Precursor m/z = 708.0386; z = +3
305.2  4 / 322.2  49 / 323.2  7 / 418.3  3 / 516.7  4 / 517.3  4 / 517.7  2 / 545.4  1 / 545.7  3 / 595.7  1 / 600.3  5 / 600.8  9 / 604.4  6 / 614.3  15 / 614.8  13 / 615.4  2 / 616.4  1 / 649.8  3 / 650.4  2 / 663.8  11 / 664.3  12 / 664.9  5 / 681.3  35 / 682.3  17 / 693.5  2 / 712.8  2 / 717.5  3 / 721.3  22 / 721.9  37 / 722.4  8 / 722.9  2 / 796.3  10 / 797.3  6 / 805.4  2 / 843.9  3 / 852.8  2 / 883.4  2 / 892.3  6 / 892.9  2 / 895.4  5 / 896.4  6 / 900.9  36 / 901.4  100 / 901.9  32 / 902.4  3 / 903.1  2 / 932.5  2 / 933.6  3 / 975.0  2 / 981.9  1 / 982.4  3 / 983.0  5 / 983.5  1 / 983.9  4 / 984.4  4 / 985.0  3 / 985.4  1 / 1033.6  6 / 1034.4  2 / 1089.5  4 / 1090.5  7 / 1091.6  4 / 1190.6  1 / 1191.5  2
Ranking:
1. [TMTpro]-IWLSQTGHVDPFDFR | confident, 99%
Formula: C93[13C]7H145N23[15N]2O26
Calculated mass: 2121.0968 Da
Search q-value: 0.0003
Source protein: Xaa-Pro dipeptidyl-peptidase C-terminal domain-containing protein (KY5_7108, A0A291QKT7)
Taxon: Streptomyces formicae
Assignments: y(2) at 322.2; y(5) at 681.3; y(6) at 796.3; y(7) at 895.4; y(8)²⁺ at 516.7; y(9) at 1089.5; y(10) at 1190.6; b(1) at 418.3; b(2) at 604.4; b(3) at 717.5; b(5) at 932.5; b(6) at 1033.6; b(7) at 1090.5; b(8)²⁺ at 614.3; b(9)²⁺ at 663.8; b(10)²⁺ at 721.9; b(13)²⁺ at 901.4; y(2)-NH3 at 305.2; y(5) 13C at 682.3; y(6) 13C at 797.3; b(6) 13C at 1034.4; b(7) 13C at 1091.6

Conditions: The sample is from Streptomyces formicae. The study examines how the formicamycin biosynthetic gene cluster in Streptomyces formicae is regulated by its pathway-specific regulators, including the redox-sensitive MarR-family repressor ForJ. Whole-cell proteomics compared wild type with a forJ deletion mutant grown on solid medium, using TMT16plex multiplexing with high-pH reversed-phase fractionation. Experimental condition: material: whole-cell biomass; medium: SFM agar; time: 5 days growth. The protease here was trypsin. Data were collected with CID fragmentation on Orbitrap Eclipse. Fragments were measured at unit resolution, so match them within 0.5 m/z.